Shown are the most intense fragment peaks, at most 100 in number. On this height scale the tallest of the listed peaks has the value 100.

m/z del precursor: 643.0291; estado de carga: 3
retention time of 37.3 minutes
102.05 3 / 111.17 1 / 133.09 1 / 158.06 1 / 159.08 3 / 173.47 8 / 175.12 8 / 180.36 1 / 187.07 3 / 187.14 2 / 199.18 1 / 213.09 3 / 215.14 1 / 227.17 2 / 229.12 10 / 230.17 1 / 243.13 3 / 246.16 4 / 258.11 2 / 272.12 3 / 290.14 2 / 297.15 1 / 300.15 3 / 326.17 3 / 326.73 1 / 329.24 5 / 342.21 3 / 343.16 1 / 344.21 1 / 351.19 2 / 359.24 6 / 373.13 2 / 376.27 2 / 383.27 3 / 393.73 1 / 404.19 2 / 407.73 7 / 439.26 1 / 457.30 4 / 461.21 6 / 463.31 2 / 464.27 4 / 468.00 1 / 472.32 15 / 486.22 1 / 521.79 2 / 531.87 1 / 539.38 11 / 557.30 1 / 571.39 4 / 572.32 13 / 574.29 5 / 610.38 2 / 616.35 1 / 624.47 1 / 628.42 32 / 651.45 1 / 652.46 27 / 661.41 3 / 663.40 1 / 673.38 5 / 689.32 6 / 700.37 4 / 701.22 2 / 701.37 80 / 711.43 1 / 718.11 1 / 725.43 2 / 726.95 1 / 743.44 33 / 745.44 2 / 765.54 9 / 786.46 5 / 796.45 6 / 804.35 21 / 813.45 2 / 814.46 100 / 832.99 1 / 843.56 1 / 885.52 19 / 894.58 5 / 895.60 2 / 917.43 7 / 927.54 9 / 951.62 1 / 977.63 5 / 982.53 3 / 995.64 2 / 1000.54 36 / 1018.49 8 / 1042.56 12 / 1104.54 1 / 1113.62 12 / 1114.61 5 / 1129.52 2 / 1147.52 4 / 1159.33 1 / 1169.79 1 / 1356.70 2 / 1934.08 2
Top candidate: (tmt)-NLDEIIDAADGVILAR
Reliability: 99%
Mods: a TMT 6/10/11-plex tag on the N-terminus; Calculated monoisotopic mass: 1926.0625 Da; Precursor error: +1.5 ppm; Share of listed intensity explained: 65%; Bond coverage: 14 of 15; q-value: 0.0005; Taxon: Chlamydomonas reinhardtii
Peak assignments:
814.46 → b5
701.37 → b4
1000.54 → y10
743.44 → y7
628.42 → y6
885.52 → y9
472.32 → y4
572.32 → b3
1042.56 → b7
229.12 → int(LD)
927.54 → b6
175.12 → y1
796.45 → b5-H2O
359.24 → y3
786.46 → a5
673.38 → a4
246.16 → y2
457.30 → b2
571.39 → y5
982.53 → y10-H2O
187.07 → int(DA)
300.15 → int(IDA)
243.13 → int(EI)
159.08 → int(DA-CO)
272.12 → int(DGV)
102.05 → Imm-E
1356.70 → b11
373.13 → int(DAAD)
258.11 → int(DAA)
227.17 → int(II)
725.43 → y7-H2O
343.16 → int(ADGV)
215.14 → int(EI-CO)
344.21 → b1
199.18 → int(II-CO)
230.17 → whole tag

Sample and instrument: The sample under study is from Chlamydomonas reinhardtii. The sample: material: extracellular vesicles from culture medium. Enzyme used for proteolysis: trypsin. Fragmentation: HCD; instrument: Orbitrap Fusion.